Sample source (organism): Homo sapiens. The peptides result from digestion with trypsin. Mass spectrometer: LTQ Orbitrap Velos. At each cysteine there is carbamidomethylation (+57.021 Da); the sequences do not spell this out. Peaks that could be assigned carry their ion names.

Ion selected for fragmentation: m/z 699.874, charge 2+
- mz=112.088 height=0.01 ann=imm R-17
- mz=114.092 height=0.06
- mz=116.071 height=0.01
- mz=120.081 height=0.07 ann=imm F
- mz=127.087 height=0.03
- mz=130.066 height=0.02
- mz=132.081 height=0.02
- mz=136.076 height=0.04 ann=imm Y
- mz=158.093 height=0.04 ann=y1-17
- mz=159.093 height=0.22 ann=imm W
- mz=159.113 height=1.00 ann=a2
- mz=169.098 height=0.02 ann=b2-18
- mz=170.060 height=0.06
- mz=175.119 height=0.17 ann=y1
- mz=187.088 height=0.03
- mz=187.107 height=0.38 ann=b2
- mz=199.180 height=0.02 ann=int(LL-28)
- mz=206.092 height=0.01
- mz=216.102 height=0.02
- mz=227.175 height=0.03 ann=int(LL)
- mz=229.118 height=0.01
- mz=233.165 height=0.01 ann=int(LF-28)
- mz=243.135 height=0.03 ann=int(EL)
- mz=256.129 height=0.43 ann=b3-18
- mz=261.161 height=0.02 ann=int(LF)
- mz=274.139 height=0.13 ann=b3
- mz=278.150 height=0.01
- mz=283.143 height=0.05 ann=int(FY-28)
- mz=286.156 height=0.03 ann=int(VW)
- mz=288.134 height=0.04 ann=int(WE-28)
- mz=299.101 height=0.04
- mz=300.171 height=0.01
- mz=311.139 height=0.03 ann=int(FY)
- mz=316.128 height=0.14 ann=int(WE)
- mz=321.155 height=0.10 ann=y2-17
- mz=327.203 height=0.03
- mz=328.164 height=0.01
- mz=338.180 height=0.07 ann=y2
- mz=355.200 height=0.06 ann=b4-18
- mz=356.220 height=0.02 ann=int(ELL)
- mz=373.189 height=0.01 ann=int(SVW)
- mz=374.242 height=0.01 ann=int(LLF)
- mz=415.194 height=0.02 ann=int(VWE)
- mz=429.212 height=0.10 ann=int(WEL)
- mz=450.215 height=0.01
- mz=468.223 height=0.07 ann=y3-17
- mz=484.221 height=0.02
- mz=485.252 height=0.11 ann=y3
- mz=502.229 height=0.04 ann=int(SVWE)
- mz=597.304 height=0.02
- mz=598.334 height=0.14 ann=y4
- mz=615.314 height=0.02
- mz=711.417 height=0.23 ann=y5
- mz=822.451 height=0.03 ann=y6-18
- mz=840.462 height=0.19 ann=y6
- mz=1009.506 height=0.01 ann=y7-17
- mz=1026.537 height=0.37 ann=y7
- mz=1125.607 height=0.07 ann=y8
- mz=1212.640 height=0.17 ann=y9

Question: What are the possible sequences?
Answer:
1. SVSVWELLFYR (prob. 0.99)

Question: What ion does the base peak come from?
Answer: The identity of the m/z 159.113 peak is a2: the first 2 residues (SV), charge 1+, minus CO.